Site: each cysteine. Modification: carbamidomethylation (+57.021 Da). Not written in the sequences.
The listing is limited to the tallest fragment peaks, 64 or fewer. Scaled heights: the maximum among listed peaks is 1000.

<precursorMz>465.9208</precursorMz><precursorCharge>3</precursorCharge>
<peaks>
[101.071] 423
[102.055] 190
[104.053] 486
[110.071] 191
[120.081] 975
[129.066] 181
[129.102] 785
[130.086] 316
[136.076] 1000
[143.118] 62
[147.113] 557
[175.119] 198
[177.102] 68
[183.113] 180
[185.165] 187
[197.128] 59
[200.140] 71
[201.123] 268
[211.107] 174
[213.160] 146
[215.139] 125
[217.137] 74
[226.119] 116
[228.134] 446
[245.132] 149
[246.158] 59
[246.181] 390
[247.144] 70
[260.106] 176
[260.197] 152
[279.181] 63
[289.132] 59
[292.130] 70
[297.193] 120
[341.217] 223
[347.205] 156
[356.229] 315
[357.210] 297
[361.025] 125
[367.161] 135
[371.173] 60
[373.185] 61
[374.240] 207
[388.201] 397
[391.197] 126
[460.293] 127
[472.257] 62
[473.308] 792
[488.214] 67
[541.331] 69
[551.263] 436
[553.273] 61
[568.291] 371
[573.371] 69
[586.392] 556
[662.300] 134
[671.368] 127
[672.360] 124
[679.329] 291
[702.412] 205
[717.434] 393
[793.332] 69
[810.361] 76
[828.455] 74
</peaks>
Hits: {"KCVYQMLVQVK": "high, 99%"}
Mods: only the fixed ones
Chemical formula: C62H106N16O16S2
Mass error: -0.6 ppm
Marked peaks:
101.071  imm(Q)
104.053  imm(M)
129.102  y1-H2O
130.086  y1-NH3
136.076  imm(Y)
147.113  y1
185.165  internal-LV-CO
200.140  internal-VQ-CO
213.160  internal-LV
217.137  internal-ML-CO
228.134  internal-VQ
245.132  internal-ML
246.181  y2
260.106  internal-CV
289.132  b2
292.130  internal-YQ
341.217  internal-LVQ
356.229  y3-H2O
357.210  y3-NH3
371.173  b3-NH3
373.185  internal-QML
374.240  y3
388.201  b3
391.197  internal-VYQ
472.257  internal-QMLV
473.308  y4
551.263  b4
586.392  y5
662.300  b5-NH3
679.329  b5
717.434  y6
793.332  b6-NH3
810.361  b6

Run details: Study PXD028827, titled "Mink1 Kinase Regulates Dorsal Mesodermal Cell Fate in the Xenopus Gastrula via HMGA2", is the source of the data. Source organism: Xenopus tropicalis. Sample details: material: whole embryo lysate, soluble fraction; genotype: wild type; treatment: uninjected control; time: stage 10. The spectra were recorded on LTQ Orbitrap Elite.